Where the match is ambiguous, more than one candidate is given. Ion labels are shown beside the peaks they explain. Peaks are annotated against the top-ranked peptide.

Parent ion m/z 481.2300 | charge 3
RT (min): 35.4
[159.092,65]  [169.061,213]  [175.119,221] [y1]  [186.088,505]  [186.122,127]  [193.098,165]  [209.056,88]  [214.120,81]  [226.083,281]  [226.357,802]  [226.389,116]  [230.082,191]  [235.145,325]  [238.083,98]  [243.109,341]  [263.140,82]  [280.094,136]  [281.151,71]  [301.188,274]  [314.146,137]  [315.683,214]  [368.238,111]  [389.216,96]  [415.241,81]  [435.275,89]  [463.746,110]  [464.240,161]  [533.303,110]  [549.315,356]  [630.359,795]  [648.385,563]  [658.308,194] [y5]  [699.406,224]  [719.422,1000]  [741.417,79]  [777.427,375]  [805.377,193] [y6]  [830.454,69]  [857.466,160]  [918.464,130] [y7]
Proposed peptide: YM[Oxidation]NVLFSC[Carbamidomethyl]HVR (90%)
Monoisotopic mass: 1440.6642 Da
Intensity explained: 8%
Backbone bonds with an ion: 4 of 10
Source protein: Unconventional myosin-Id (MYO1D, O94832)
Location: 854-864

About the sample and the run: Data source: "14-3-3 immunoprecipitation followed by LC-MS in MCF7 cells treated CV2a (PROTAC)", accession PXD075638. The sample originates from Homo sapiens. Experimental condition: strain: MCF7; material: cells; extract: pan-14-3-3 immunoprecipitation. Peptides were generated by digestion with trypsin. Note that the data were acquired on Orbitrap Exploris 480 with HCD fragmentation.